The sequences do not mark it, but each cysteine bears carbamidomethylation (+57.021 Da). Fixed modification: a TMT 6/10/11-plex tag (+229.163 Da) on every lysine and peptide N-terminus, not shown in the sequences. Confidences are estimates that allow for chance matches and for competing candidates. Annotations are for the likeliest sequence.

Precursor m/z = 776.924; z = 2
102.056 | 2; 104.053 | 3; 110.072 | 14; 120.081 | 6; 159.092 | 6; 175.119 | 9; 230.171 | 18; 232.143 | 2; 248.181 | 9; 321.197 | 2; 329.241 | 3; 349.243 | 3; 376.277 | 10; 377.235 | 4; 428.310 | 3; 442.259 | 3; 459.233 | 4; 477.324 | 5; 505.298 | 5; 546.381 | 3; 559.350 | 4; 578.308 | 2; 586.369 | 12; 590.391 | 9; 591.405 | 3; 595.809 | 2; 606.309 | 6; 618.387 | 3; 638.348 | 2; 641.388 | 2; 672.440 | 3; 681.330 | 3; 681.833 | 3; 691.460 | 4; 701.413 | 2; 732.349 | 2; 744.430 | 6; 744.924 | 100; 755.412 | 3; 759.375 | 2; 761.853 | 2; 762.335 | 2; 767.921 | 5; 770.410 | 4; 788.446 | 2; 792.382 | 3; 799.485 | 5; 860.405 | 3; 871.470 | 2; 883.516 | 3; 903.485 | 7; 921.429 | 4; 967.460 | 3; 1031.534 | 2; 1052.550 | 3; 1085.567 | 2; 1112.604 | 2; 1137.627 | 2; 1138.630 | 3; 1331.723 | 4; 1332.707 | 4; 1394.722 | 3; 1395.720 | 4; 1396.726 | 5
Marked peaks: {"Imm-M": 104.053, "Imm-F": 120.081, "y1": 175.119, "cleaved tag": 230.171, "y2": 232.143, "a1": 349.243, "b1": 377.235, "y8-18^2+": 459.233, "b2": 505.298, "y5": 586.369, "a3": 590.391, "b3": 618.387, "precursor-64^2+": 744.924, "precursor-18^2+": 767.921, "y7-18": 770.410, "y8-64": 871.470, "b6-64": 903.485, "b6": 967.460, "y9-17": 1031.534, "y10-64": 1112.604}
Candidate: FQIM(ox)SDQIIGR
Assignment confidence: 0.99
Intensity explained: 55%; Backbone bonds with an ion: 6 of 10; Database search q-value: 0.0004; Species: Rattus norvegicus; Stretches of unproven order: M4-D6, Q7-I9

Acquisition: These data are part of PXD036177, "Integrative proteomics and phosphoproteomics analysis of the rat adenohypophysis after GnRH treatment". organism=Rattus norvegicus. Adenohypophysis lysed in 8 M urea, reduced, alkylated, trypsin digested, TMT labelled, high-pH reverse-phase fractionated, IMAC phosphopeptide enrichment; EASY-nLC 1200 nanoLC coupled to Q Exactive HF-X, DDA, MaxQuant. Experimental condition: material: adenohypophysis; multiplexed conditions: negative control and GnRH (gonadorelin) treated. Protease used: trypsin. Frag. method: HCD.